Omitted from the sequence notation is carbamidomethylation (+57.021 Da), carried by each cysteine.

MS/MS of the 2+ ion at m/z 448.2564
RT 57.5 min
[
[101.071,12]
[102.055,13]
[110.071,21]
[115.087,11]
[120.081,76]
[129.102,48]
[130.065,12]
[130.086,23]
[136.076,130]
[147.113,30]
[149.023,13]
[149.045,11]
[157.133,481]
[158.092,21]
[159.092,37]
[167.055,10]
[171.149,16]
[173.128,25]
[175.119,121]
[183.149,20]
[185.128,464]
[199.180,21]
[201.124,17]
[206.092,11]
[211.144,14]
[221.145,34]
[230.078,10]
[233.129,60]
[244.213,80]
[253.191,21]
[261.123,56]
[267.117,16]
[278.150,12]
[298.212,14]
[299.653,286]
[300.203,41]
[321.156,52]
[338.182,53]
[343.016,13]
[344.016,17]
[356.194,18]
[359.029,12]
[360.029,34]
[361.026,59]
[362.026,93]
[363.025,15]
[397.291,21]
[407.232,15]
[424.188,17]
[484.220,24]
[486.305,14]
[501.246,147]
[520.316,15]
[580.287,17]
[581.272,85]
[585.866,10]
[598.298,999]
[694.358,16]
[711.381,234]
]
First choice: ALLPYYR
Estimated confidence: near certain, 99%
Competing matches: none
Calculated monoisotopic mass: 894.4963 Da
Mass error: +2.1 ppm
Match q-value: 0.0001
From protein: Proteasome regulatory subunit, putative (EHI_179970, C4M648)
Location: 305-311
Organism: Entamoeba histolytica
Measured neutral mass: 894.498 Da
Residues whose order the peaks leave open: A1-L2
Ion assignments: 136.076 imm Y | 157.133 a2 | 158.092 y1-NH3 | 175.119 y1 | 183.149 LP-CO internal | 185.128 b2 | 211.144 LP internal | 233.129 PY-CO internal | 261.123 PY internal | 298.212 b3 | 299.653 y4++ | 321.156 y2-NH3 | 338.182 y2 | 356.194 y5++ | 424.188 PYY internal | 484.220 y3-NH3 | 501.246 y3 | 580.287 y4-H2O | 581.272 y4-NH3 | 598.298 y4 | 694.358 y5-NH3 | 711.381 y5

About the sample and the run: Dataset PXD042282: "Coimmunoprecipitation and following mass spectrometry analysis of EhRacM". The biological source of the sample is Entamoeba histolytica HM-1:IMSS. Recorded for this sample: strain: HM-1:IMSS; material: trophozoites; genotype: HA-EhRacM overexpression; treatment: DSP crosslinking; medium: BIS medium; extract: anti-HA co-immunoprecipitation eluate. Enzymatic digestion was performed using trypsin. Data acquired on Orbitrap Fusion Lumos.